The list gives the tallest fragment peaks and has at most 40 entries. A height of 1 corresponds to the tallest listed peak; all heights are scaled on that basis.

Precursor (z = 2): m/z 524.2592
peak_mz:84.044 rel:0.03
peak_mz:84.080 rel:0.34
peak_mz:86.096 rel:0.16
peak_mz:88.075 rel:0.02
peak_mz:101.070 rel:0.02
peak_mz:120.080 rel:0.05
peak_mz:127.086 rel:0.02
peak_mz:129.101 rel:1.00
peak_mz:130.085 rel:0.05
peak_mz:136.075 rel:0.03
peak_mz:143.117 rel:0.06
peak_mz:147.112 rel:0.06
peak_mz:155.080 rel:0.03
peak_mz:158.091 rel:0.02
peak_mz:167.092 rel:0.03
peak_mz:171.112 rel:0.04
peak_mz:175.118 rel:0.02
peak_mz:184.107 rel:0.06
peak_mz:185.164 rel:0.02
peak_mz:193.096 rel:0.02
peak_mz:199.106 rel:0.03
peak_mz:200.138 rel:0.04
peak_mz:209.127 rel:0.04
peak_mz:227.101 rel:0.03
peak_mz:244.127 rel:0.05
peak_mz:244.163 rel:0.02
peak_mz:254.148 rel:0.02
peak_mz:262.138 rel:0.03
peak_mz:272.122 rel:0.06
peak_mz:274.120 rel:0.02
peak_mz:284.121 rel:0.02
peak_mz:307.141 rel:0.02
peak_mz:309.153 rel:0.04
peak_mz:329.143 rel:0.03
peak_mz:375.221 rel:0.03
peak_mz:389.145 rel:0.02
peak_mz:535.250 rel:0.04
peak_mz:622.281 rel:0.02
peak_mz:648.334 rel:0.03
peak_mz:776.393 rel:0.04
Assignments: 84.080 [immonium K-NH3], 86.096 [immonium L/I], 129.101 [a1], 130.085 [y1-NH3], 147.112 [y1], 244.127 [a2], 262.138 [y2], 272.122 [b2], 274.120 [internal LC(+57.02)], 329.143 [b3], 375.221 [y3], 389.145 [internal C(+57.02)LD], 535.250 [y4], 648.334 [y5], 776.393 [y7]
Plausible peptides: {"(+57.02)-VDGALC(+57.02)LDK": "likely, 70%", "other": "unlikely, 30%"}
Precursor neutral mass: 1046.504 Da

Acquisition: Digestion of the proteins employed trypsin. The fragments were produced by HCD.